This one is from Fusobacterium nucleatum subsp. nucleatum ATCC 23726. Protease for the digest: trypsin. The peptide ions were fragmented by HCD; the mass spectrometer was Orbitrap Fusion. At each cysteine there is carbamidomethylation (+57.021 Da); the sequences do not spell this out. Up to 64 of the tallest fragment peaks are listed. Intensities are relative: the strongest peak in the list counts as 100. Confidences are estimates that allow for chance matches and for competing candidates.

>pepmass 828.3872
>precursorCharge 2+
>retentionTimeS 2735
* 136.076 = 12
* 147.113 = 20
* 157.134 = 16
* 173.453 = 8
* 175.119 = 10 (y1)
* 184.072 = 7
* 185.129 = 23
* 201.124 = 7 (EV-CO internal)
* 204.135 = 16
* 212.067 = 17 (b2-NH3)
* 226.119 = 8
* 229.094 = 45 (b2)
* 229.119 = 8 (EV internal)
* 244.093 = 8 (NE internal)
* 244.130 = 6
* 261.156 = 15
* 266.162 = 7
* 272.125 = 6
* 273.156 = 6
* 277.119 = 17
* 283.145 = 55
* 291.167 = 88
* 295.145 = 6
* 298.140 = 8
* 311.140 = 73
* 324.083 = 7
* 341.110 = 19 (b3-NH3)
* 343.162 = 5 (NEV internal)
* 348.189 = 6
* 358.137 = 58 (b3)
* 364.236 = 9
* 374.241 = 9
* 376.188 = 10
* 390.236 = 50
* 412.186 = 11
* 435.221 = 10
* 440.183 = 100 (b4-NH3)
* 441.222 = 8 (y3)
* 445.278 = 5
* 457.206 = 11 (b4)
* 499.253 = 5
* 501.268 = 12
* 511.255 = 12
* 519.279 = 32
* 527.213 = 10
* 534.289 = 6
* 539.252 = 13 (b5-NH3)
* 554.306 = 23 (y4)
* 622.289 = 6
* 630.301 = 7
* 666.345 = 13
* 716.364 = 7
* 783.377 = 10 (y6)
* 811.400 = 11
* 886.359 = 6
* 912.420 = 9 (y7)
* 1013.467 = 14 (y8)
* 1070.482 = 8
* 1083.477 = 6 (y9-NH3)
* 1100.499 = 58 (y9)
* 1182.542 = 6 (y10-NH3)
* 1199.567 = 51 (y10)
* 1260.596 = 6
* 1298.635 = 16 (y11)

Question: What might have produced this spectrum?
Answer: NNEVVSTENDLHER
Confidence: near certain